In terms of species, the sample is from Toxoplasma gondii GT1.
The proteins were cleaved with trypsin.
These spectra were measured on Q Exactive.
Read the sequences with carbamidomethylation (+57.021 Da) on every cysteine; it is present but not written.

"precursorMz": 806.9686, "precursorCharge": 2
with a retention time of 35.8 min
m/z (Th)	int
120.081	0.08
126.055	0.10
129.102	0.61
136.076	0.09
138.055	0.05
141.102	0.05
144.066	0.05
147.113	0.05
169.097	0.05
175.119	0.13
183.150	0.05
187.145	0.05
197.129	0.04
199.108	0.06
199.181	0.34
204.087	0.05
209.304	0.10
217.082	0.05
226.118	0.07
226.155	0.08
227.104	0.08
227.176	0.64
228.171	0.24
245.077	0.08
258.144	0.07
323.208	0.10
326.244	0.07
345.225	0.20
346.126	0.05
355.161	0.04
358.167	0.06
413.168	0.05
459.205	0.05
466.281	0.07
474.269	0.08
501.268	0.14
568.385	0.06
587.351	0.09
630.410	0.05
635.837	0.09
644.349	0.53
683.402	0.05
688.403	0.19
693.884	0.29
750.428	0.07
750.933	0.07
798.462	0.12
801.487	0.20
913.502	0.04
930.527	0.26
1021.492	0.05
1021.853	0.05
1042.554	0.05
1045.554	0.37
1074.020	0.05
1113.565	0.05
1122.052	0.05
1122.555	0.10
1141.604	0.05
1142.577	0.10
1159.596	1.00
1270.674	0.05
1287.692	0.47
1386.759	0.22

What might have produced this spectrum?
ILVKNDELTLEGIR
Conf.: 99%
Alternatives: -

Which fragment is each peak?
175.119	y1
199.181	a2
217.082	internal DE-CO
227.176	b2
228.171	internal VK
245.077	internal DE
326.244	b3
345.225	y3
474.269	y4
568.385	b5
587.351	y5
635.837	y11-NH3^2
644.349	y11^2
688.403	y6
693.884	y12^2
750.428	y13^2
750.933	y13^2+i
798.462	prec-NH3^2
801.487	y7
913.502	y8-NH3
930.527	y8
1045.554	y9
1142.577	y10-NH3
1159.596	y10
1270.674	y11-NH3
1287.692	y11
1386.759	y12

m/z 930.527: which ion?
m/z 930.527 represents y8, namely the last 8 residues (ELTLEGIR), charge 1+.

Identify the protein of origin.
RNA helicase (TGGT1_250770, A0A125YLG0), residues 240 to 253.

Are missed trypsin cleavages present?
The missed-cleavage count is 1, with no cut after K4.

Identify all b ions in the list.
b2, b3 and b5.